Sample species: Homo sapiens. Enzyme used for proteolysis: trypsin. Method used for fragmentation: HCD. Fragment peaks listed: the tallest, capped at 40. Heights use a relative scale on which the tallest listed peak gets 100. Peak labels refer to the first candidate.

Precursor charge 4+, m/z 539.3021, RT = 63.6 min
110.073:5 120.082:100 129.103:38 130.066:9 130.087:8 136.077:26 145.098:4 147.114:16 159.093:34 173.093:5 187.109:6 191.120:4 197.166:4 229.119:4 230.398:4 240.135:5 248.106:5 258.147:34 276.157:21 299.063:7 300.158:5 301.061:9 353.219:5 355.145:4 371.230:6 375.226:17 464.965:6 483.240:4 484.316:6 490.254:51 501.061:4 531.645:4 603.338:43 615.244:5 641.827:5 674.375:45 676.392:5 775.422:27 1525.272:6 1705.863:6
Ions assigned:
  120.08 immonium F
  129.10 y1-H2O
  130.07 y2-NH3 2+
  130.09 y1-NH3
  136.08 immonium Y
  145.10 internal TA-CO
  147.11 y1
  159.09 immonium W
  173.09 internal TA
  229.12 internal LD
  240.14 b2-H2O
  258.15 b2
  276.16 y2
  300.16 internal ALD
  353.22 b3-H2O
  371.23 b3
  375.23 y3
  484.32 b4
  490.25 y4
  603.34 y5
  674.38 y6
  775.42 y7
Likeliest peptide: KELLKSIWYAFTALDVEK (secure, 99%)
PTMs: none; Elemental formula: C103H160N22O28; Calculated mass: 2153.1772 Da; Precursor mass error: +1.0 ppm; Backbone bonds with an ion: 10 of 17; Neutral mass: 2153.179 Da; Order not fixed by the main ion series: K1-E2, K5-F11